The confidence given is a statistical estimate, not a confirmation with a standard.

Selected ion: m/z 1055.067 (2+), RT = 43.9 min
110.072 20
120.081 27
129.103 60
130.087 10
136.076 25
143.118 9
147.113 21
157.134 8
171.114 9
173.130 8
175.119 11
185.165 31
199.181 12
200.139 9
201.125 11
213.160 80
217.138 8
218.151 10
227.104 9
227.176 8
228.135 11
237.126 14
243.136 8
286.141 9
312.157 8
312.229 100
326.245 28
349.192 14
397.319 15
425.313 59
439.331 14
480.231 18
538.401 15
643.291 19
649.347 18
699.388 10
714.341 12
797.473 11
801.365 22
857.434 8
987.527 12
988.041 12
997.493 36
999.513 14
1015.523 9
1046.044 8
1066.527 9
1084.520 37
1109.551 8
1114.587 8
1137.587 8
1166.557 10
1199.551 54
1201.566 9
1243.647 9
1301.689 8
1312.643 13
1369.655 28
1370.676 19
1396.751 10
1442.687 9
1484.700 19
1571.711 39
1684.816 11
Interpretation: VIVLLSDGIDSPVSAYMMAK
Conf.: 55%
Competing matches: VLVLISDGIDSPVSAYMMAK (30%); other (15%)
These differ only by I and L, which have the same mass.
Observed mass: 2108.119 Da
Interpreted peaks (best match):
ion	m/z
b3	312.229
b2	213.160
y1-H2O	129.103
b4	425.313
y11	1199.551
y15	1571.711
y10	1084.520
y9	997.493
a2	185.165
y13	1369.655
int IVL	326.245
imm Y	136.076
y7	801.365
y1	147.113
y14	1484.700
y5	643.291
y4	480.231
b5	538.401
a4	397.319
y3	349.192
int IVLL	439.331
y12	1312.643
y6	714.341
int LL-CO	199.181
y16	1684.816
y2-NH3	201.125
b8	797.473
y2	218.151
y1-NH3	130.087
int GI	171.114
int GI-CO	143.118
int DGI	286.141
y2-H2O	200.139
precursor-H2O++	1046.044
int LL	227.176

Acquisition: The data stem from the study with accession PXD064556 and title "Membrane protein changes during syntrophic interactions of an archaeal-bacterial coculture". Organisms in this study: Nitratidesulfovibrio vulgaris str. Hildenborough and Methanococcus maripaludis S2. Conditions of this sample: treatment: monoculture; material: whole cells; medium: CCMA medium, anaerobic, 37 °C; time: stationary phase. Enzyme: trypsin. Mass spectrometer Orbitrap Exploris 480, fragmentation HCD.